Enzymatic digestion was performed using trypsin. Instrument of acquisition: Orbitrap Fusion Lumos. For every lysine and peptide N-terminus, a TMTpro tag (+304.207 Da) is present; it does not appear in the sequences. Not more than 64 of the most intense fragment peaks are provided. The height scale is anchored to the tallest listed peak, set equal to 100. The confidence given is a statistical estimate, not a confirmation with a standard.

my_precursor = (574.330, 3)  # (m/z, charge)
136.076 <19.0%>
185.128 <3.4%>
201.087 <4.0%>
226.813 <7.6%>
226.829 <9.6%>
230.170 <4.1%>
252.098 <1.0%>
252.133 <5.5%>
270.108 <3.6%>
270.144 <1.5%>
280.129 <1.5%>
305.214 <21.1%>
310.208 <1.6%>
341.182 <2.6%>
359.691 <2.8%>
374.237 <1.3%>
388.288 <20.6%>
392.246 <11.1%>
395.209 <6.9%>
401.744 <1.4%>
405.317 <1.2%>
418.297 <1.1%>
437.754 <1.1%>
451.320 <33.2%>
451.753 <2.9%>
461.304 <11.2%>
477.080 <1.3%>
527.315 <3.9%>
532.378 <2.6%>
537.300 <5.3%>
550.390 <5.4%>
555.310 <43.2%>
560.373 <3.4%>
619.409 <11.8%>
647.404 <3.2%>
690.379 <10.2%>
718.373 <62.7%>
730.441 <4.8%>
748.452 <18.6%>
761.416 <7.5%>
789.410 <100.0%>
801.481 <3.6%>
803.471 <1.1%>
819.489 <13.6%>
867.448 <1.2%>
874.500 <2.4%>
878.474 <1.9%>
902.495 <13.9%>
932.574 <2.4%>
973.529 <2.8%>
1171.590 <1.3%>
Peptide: SYYALAES(-h2o)VK - probable
Mods: dehydration on S8
Explained intensity: 81%
Bonds covered: 9 of 9
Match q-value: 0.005
Order not shown by the fragments: none
Fragment assignments:
* 789.410 = b4
* 718.373 = b3
* 555.310 = b2
* 451.320 = y1
* 305.214 = cleaved tag
* 136.076 = imm. Y
* 748.452 = y4
* 902.495 = b5
* 819.489 = y5
* 619.409 = y3
* 392.246 = b1
* 690.379 = a3
* 761.416 = a4
* 550.390 = y2
* 537.300 = b2-H2O
* 730.441 = y4-H2O
* 201.087 = int. AE
* 527.315 = a2
* 270.108 = int. AES(-h2o)
* 801.481 = y5-H2O
* 185.128 = int. AL
* 973.529 = b6
* 532.378 = y2-H2O
* 932.574 = y6
* 874.500 = a5
* 310.208 = y3++
* 1171.590 = b8
* 252.098 = int. AES(-h2o)-H2O